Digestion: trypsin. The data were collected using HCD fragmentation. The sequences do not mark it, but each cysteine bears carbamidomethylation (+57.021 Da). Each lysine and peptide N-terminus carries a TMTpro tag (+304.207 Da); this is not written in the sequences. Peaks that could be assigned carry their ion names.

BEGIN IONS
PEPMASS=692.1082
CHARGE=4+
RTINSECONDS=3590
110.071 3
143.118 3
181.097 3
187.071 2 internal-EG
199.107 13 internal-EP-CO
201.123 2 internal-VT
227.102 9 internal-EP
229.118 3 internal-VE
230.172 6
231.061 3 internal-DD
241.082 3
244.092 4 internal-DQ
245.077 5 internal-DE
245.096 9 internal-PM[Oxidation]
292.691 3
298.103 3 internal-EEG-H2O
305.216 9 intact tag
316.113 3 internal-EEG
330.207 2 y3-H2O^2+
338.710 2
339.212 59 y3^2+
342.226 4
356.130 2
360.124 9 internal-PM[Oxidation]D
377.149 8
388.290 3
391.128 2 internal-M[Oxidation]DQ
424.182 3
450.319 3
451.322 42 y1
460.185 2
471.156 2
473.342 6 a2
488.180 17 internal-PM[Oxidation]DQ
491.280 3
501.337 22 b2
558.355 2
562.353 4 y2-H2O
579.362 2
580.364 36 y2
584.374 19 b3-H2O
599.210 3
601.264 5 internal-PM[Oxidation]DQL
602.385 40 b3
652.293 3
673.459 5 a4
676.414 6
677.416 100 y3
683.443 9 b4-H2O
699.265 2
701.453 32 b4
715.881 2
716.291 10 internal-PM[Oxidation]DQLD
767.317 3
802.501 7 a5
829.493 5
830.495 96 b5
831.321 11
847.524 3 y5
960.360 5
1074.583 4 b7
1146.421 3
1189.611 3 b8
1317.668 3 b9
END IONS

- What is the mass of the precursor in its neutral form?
  2764.404 Da [(m/z − 1.00728) × 4].

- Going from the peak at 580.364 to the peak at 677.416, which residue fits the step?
  The step is 97.052; proline (P) has residue mass 97.053 and matches it.

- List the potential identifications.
  #1 PVTVEPM[Oxidation]DQLDDEEGLPEK, 0.95

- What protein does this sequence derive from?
  Non-POU domain-containing octamer-binding protein (NONO, Q15233), residues 221 to 239.

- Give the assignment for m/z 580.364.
  The peak at m/z 580.364 is assigned to y2, which represents the last 2 residues (EK), charge 1+.